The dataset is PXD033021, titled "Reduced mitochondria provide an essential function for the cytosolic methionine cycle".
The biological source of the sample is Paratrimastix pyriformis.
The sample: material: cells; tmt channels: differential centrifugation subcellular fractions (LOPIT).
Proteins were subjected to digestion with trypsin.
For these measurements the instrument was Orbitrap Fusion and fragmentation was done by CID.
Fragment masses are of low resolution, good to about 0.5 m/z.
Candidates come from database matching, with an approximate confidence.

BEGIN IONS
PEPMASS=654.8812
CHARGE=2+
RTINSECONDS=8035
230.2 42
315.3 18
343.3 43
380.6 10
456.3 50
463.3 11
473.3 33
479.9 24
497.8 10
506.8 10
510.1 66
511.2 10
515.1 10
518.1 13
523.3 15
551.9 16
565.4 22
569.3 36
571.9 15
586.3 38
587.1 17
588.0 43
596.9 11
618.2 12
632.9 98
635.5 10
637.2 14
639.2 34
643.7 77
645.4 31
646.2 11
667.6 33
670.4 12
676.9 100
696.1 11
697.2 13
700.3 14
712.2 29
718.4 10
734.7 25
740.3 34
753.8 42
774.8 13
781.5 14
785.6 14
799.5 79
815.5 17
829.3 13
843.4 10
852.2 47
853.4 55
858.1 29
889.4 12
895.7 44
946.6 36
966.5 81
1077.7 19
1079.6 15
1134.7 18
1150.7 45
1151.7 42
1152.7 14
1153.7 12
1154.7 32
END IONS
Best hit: (tmt)-LIITEFMGR
Estimated confidence: confident
Alternative assignments: none
Formula: C57[13C]4H102N13[15N]O15S
Intensity explained: 33%
Backbone bonds with an ion: 8 of 8
Residues the ladder does not order: none
Matched peaks: 315.3 is a1+, 343.3 is b1+, 456.3 is b2+, 510.1 is y4+, 511.2 is y4+ isotope, 569.3 is b3+, 639.2 is y5+, 670.4 is b4+, 740.3 is y6+, 781.5 is b5-H2O+, 799.5 is b5+, 853.4 is y7+, 946.6 is b6+, 966.5 is y8+, 1077.7 is b7+, 1134.7 is b8+